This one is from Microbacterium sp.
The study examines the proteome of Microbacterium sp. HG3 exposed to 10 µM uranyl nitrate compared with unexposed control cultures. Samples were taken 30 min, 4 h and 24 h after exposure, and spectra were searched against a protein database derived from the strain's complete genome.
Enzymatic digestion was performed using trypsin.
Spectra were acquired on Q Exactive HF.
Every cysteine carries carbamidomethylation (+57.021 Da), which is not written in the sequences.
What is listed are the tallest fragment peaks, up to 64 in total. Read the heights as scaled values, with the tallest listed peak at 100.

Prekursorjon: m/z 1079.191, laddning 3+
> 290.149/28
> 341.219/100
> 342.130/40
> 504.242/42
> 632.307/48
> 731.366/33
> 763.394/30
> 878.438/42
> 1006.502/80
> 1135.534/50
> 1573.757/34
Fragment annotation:
290.149	y2 +DR
504.242	y4 +DV
632.307	y5 +Q
731.366	y6 +V
878.438	y7 +F
1006.502	y8 +Q
1135.534	y9 +E
341.219	b3 +IVQ
342.130	internal PED
First choice: IVQIGTPEDILM[Oxidation]DPANDYVEQFVQDVDR
Posterior probability: 0.90
Alternatives: none
Chemical formula: C141H219N35O50S
Theoretical neutral mass: 3234.5391 Da
Bond coverage: 8 of 27
Observed mass: 3234.551 Da
Order not fixed by the main ion series: I1-Q3, I4-V19, D25-V26, D27-R28